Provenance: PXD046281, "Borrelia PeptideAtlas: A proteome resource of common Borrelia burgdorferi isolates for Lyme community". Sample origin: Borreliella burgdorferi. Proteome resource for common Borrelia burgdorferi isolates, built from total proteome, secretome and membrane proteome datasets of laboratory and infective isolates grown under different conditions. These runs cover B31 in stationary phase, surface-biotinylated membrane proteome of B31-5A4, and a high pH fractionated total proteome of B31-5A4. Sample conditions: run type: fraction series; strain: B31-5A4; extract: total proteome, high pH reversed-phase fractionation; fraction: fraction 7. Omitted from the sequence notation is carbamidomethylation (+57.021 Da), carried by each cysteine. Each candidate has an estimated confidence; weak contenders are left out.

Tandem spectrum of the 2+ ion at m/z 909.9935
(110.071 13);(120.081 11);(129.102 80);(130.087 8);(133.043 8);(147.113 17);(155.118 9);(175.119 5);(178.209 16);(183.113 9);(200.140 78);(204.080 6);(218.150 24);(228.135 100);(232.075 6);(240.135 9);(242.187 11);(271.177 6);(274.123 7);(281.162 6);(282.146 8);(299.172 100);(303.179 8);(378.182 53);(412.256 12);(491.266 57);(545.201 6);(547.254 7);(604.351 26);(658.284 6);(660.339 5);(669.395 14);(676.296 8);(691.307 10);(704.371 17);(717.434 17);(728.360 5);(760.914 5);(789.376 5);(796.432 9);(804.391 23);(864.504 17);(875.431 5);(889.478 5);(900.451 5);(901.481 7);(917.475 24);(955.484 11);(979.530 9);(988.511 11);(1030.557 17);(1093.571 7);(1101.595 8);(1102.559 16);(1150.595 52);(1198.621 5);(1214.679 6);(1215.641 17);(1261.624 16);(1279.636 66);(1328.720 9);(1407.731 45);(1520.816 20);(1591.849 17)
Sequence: NIALKEGNDFLILCAK, firm
Formula: C81H135N21O24S
Error: +0.8 ppm
Cleavages seen: 14 of 15
Observed mass: 1817.972 Da
Stretches of unproven order: N1-I2
Annotation:
(110.071 13) n/a;(120.081 11) immonium F;(129.102 80) y1-H2O;(130.087 8) y1-NH3;(133.043 8) immonium C(cam);(147.113 17) y1;(155.118 9) n/a;(175.119 5) n/a;(178.209 16) n/a;(183.113 9) n/a;(200.140 78) a2;(204.080 6) int. CA-CO;(218.150 24) y2;(228.135 100) b2;(232.075 6) int. CA;(240.135 9) n/a;(242.187 11) int. LK;(271.177 6) a3;(274.123 7) int. LC;(281.162 6) b3-H2O;(282.146 8) b3-NH3;(299.172 100) b3;(303.179 8) n/a;(378.182 53) y3;(412.256 12) b4;(491.266 57) y4;(545.201 6) n/a;(547.254 7) n/a;(604.351 26) y5;(658.284 6) n/a;(660.339 5) n/a;(669.395 14) b6;(676.296 8) n/a;(691.307 10) n/a;(704.371 17) y12 2+;(717.434 17) y6;(728.360 5) n/a;(760.914 5) y13 2+;(789.376 5) n/a;(796.432 9) y14 2+;(804.391 23) n/a;(864.504 17) y7;(875.431 5) n/a;(889.478 5) n/a;(900.451 5) n/a;(901.481 7) prec-NH3 2+;(917.475 24) n/a;(955.484 11) b9;(979.530 9) y8;(988.511 11) n/a;(1030.557 17) n/a;(1093.571 7) y9;(1101.595 8) n/a;(1102.559 16) b10;(1150.595 52) y10;(1198.621 5) b11-NH3;(1214.679 6) n/a;(1215.641 17) b11;(1261.624 16) y11-H2O;(1279.636 66) y11;(1328.720 9) b12;(1407.731 45) y12;(1520.816 20) y13;(1591.849 17) y14